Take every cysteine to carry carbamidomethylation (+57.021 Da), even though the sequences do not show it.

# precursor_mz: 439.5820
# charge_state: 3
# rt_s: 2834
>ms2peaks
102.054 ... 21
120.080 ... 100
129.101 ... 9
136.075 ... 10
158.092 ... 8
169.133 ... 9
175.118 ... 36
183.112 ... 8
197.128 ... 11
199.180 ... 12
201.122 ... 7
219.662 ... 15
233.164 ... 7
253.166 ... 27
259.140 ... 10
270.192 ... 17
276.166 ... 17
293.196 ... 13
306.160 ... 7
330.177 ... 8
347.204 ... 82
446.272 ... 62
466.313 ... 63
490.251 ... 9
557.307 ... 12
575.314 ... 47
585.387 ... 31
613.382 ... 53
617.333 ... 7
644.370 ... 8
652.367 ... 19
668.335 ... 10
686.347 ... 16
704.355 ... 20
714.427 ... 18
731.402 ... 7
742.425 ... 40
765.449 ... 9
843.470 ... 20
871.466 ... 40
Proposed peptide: LRPVFEEVATR (very strong, 99%)
Calculated monoisotopic mass: 1315.7248 Da | Mass error: -0.5 ppm | Cleavages seen: 8 of 10 | Measured neutral mass: 1315.724 Da
Explained peaks: 120.080 imm F, 347.204 y3, 466.313 b4, 446.272 y4, 613.382 b5, 575.314 y5, 742.425 b6, 871.466 b7, 175.118 y1, 585.387 a5, 253.166 b2-NH3, 102.054 imm E, 843.470 a7, 704.355 y6, 714.427 a6, 270.192 b2, 276.166 y2, 686.347 y6-H2O, 557.307 y5-H2O, 197.128 internal PV, 259.140 y2-NH3, 169.133 internal PV-CO, 330.177 y3-NH3, 158.092 y1-NH3

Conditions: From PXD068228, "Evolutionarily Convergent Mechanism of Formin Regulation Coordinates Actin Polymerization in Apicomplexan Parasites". Species: Toxoplasma gondii ME49. Recorded for this sample: strain: ME49; extract: in-gel tryptic digest. Proteolysis: trypsin. Acquired on Orbitrap Eclipse.